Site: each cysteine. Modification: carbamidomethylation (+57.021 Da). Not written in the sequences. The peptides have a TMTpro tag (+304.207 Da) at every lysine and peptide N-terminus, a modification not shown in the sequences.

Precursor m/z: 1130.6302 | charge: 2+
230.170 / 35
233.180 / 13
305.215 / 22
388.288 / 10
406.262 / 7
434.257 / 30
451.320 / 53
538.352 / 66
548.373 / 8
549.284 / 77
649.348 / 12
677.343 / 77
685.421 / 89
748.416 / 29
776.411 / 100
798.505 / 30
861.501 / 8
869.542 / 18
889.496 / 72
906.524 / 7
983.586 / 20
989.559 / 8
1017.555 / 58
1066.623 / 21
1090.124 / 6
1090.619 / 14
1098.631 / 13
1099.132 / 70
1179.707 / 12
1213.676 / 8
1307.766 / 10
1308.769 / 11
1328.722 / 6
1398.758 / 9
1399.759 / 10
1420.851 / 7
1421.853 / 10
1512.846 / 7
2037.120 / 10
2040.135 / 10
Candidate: EDQVIQLM[+15.9949]NAIFSK
Reliability: 99%
Alternative assignments: -
Modifications: oxidation on M8
Formula: C88[13C]14H168N20[15N]4O30S
Precursor mass error: +1.3 ppm
Intensity explained: 82%
Bond coverage: 12 of 13
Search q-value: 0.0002
Protein's organism: Homo sapiens
Measured neutral mass: 2259.246 Da
Residues whose order the peaks leave open: L7-M8
Labelled peaks: 451.320 -> y1 | 538.352 -> y2 | 685.421 -> y3 | 798.505 -> y4 | 869.542 -> y5 | 983.586 -> y6 | 434.257 -> b1 | 549.284 -> b2 | 677.343 -> b3 | 776.411 -> b4 | 889.496 -> b5 | 1017.555 -> b6 | 1066.623 -> y7-CH4SO | 1179.707 -> y8-CH4SO | 1307.766 -> y9-CH4SO | 1420.851 -> y10-CH4SO | 1213.676 -> b8-CH4SO | 1398.758 -> b10-CH4SO | 406.262 -> a1 | 649.348 -> a3 | 748.416 -> a4 | 861.501 -> a5 | 989.559 -> a6 | 1098.631 -> precursor-CH4SO++ | 305.215 -> intact tag | 1308.769 -> y9-CH4SO 13C | 1399.759 -> b10-CH4SO 13C | 1421.853 -> y10-CH4SO 13C

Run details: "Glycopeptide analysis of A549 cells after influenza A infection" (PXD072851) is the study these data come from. Host proteins cross-linked to influenza A haemagglutinin were knocked down by siRNA in A549 cells, and the effect on the host proteome and on haemagglutinin glycosylation after infection was measured. Full proteome and glycopeptide-enriched samples were TMT-labelled, pooled and pre-fractionated before LC-MS/MS; these runs are full-proteome fractions of one TMT set. Recorded for this sample: organism: Homo sapiens; influenza A virus; strain: A549; material: cells; fraction: F14. Digestion: trypsin. The peptide ions were fragmented by HCD.